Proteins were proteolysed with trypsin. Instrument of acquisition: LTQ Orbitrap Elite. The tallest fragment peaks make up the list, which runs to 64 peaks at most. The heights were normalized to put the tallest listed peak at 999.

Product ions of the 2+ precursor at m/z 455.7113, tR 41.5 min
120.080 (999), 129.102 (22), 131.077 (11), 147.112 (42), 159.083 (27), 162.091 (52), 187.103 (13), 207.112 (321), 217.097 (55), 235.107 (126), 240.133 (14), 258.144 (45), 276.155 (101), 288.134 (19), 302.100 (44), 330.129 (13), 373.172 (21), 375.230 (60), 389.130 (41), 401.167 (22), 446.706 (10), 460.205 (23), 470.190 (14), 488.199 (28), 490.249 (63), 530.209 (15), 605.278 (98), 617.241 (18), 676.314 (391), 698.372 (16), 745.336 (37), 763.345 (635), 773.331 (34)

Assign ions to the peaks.
Imm-F at 120.080, y1-H2O at 129.102, y1 at 147.112, a2 at 207.112, b2-H2O at 217.097, b2 at 235.107, y2-H2O at 258.144, y2 at 276.155, b3-H2O at 288.134, internal-ADD at 302.100, internal-DDV at 330.129, y7-H2O++ at 373.172, internal-SADD at 389.130, internal-ADDV at 401.167, prec-H2O++ at 446.706, y4 at 490.249, y5 at 605.278, y6 at 676.314, y7-H2O at 745.336, y7 at 763.345

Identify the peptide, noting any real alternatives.
FSADDVEK
Conf.: 99%

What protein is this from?
GLOBIN domain-containing protein (HPBE_LOCUS21819, A0A183GH14), residues 74 to 81; the same sequence is also encoded elsewhere (other genes: 3).

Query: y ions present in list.
y1, y2, y4, y5, y6 and y7.

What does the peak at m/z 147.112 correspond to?
m/z: 147.112 | Ion: y1 | Description: the last residue (K), charge 1+

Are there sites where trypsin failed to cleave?
None present.